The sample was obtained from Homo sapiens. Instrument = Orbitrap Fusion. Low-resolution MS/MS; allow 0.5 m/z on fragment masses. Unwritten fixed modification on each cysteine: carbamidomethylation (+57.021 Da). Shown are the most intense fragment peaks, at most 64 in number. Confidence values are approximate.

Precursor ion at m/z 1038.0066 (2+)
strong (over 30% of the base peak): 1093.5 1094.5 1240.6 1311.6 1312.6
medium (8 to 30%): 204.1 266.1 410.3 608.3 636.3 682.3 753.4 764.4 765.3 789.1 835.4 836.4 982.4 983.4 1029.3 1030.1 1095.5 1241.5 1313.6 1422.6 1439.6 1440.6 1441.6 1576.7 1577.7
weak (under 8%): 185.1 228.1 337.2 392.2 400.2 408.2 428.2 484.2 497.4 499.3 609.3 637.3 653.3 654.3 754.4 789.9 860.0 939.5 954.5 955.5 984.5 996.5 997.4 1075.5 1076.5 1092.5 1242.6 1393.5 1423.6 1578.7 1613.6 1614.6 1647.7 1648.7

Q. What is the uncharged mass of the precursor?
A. Result 2073.999 Da; calc: (m/z − 1.00728) × 2.

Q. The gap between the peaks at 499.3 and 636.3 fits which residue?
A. The spacing comes out at 137.0. That corresponds to histidine (H), residue mass 137.1.

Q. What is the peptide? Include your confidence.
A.
* GAVEAAHQAFPGWAGQSPGAR[Label:13C(6)15N(4)] (0.99)

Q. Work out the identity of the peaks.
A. 185.1 y(1) +R[Label:13C(6)15N(4)] | 410.3 y(4) +PGA | 497.4 y(5) +S | 682.3 y(7) +GQ | 753.4 y(8) +A | 939.5 y(9) +W | 996.5 y(10) +G | 1093.5 y(11) +P | 1240.6 y(12) +F | 1311.6 y(13) +A | 1439.6 y(14) +Q | 1576.7 y(15) +H | 789.1 y(15)^2 | 860.0 y(17)^2 +AA | 228.1 b(3) +GAV | 428.2 b(5) +EA | 499.3 b(6) +A | 636.3 b(7) +H | 764.4 b(8) +Q | 835.4 b(9) +A | 982.4 b(10) +F | 1393.5 b(14) | 392.2 y(4)-H2O | 1075.5 y(11)-H2O | 400.2 a(5) | 954.5 a(10) | 608.3 a(7) or y(6)-NH3 | 1422.6 y(14)-NH3 or a(15) | 637.3 b(7) iso1 | 754.4 y(8) iso1 | 765.3 b(8) iso1 | 836.4 b(9) iso1 | 983.4 b(10) iso1 | 997.4 y(10) iso1 | 1094.5 y(11) iso1 | 1241.5 y(12) iso1 | 1312.6 y(13) iso1 | 1440.6 y(14) iso1 | 1577.7 y(15) iso1

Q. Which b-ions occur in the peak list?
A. b3, b5, b6, b7, b8, b9, b10 and b14.

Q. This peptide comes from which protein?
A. Aldehyde dehydrogenase family 16 member A1 (ALDH16A1, Q8IZ83), residues 568 to 588.

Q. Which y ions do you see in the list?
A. y1, y4, y5, y7, y8, y9, y10, y11, y12, y13, y14, y15 and y17.